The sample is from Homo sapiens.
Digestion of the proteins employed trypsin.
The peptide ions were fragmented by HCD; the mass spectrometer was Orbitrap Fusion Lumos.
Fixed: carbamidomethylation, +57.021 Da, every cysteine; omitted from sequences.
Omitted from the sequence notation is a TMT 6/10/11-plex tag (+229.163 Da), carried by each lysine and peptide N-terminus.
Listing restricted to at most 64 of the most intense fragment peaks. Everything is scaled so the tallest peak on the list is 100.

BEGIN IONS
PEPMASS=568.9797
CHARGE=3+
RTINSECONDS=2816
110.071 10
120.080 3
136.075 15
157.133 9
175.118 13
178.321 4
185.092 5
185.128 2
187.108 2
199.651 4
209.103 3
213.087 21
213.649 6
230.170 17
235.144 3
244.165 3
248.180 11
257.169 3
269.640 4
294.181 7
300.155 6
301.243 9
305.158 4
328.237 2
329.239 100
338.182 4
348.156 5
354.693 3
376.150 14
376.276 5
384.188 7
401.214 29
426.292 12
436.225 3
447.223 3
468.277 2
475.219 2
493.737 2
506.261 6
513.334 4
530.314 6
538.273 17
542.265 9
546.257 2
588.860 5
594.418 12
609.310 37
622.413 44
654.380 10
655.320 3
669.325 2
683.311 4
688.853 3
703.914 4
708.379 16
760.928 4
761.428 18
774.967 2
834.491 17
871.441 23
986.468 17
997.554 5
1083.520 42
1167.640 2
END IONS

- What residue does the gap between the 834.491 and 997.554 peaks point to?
  The gap comes to 163.063. The residue that fits is tyrosine (Y), residue mass 163.063.

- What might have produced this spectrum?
    VPPVPDYVAHPER 0.99

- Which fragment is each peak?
  b1 329.239
b4 622.413
y9 1083.520
y5 609.310
y3 401.214
y7 871.441
int PD 213.087
tag ion 230.170
y8 986.468
y4 538.273
b6 834.491
y6 708.379
Imm-Y 136.075
int PDY 376.150
y1 175.118
a4 594.418
b2 426.292
Imm-H 110.071
a1 301.243
y9(2+) 542.265
y3-NH3 384.188
int PPV 294.181
int PPVPD 506.261
b7 997.554
int PD-CO 185.092
y4(2+) 269.640
int PDYVAH 683.311
y5(2+) 305.158
int AH 209.103
y7(2+) 436.225
y12(2+) 688.853
y6(2+) 354.693
int VPDY 475.219
int PDYVA 546.257
int PPVPDY 669.325
y8(2+) 493.737

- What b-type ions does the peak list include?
  b1, b2, b4, b6 and b7.

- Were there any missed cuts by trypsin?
  No, none.